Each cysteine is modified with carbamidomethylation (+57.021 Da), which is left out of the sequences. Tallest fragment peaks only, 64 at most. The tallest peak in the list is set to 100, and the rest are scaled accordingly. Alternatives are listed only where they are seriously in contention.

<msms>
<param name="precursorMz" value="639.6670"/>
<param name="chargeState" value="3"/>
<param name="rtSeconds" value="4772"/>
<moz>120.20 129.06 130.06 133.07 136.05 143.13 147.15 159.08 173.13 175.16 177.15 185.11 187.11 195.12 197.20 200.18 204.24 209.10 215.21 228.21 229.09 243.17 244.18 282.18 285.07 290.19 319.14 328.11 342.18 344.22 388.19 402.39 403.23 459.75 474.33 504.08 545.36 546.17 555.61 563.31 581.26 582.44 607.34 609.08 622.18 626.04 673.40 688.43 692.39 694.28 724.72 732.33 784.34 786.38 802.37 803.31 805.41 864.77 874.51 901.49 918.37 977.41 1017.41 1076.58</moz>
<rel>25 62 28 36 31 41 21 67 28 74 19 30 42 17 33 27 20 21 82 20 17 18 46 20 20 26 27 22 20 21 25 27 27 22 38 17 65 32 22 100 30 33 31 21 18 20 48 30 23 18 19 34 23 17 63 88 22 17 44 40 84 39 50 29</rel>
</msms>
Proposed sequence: EISGFGIHVTAIEPGSFR
How sure: fairly high
Mods: none; Chemical formula: C87H133N23O26; Calculated monoisotopic mass: 1915.9792 Da; Intensity explained: 22%; Taxon: Mycolicibacterium smegmatis; Neutral mass: 1915.979 Da
Identified fragments:
175.16  y1 +R
563.31  y5
282.18  y5++
805.41  y7 +IE
403.23  y7++
977.41  y9 +TA
1076.58  y10 +V
607.34  y11++ +H
243.17  b2 +EI
215.21  a2
692.39  y6 or y13++
120.20  immonium F

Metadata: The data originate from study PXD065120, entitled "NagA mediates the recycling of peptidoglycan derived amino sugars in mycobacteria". Species: Mycolicibacterium smegmatis. Experimental condition: material: whole cells; medium: Middlebrook 7H9; time: mid-exponential phase (OD600 0.8); genotype: nagA deletion mutant. The enzyme used for digestion was trypsin. Tandem mass spectra were obtained on Orbitrap Fusion. Low-resolution MS/MS; allow 0.5 m/z on fragment masses.